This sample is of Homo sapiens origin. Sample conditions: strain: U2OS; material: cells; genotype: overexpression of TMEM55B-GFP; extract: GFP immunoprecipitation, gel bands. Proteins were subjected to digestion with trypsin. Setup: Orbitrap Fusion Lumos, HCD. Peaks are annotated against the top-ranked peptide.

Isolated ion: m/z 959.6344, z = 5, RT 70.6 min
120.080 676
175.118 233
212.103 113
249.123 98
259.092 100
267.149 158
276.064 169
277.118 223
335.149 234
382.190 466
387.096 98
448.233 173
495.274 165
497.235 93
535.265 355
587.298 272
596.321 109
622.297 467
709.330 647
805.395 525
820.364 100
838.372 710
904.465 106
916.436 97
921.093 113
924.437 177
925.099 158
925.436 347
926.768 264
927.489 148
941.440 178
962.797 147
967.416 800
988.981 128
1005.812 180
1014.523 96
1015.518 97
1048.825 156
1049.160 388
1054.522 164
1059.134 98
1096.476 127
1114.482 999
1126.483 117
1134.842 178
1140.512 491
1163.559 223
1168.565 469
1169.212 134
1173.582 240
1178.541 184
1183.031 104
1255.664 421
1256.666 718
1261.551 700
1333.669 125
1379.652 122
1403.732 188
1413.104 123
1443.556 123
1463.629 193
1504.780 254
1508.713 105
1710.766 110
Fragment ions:
175.12 → y(1)
335.15 → y(2)
448.23 → y(3)
535.27 → y(4)
622.30 → y(5)
709.33 → y(6)
838.37 → y(7)
967.42 → y(8)
1114.48 → y(9)
1261.55 → y(10)
382.19 → b(3)
495.27 → b(4)
596.32 → b(5)
941.44 → b(8)
1054.52 → b(9)
1168.57 → b(10)
1379.65 → b(12)
988.98 → b(17)^2
925.10 → b(24)^3
962.80 → b(25)^3
1005.81 → b(26)^3
1048.83 → b(27)^3
1140.51 → b(29)^3
820.36 → y(7)-H2O
1096.48 → y(9)-H2O
916.44 → b(16)-NH3^2
212.10 → int NP
249.12 → int FE-CO
259.09 → int EE
276.06 → int C(+57.02)D
277.12 → int FE
120.08 → imm F
925.44 → b(24)^3 iso1
1049.16 → b(27)^3 iso1
Assignment: LMHLTSEELNPNPDKEKPPC(+57.02)NAQELEEC(+57.02)DIFFEESSSLC(+57.02)R selected as M+1 0.60; or LMHLTSEELNPNPDKEKPPC(+57.02)N(+0.98)AQELEEC(+57.02)DIFFEESSSLC(+57.02)R 0.10; or LMHLTSEELNPN(+0.98)PDKEKPPC(+57.02)NAQELEEC(+57.02)DIFFEESSSLC(+57.02)R 0.10; or LMHLTSEELNPNPDKEKPPC(+57.02)NAQ(+0.98)ELEEC(+57.02)DIFFEESSSLC(+57.02)R 0.05; or anything else 0.15
Protein's organism: Homo sapiens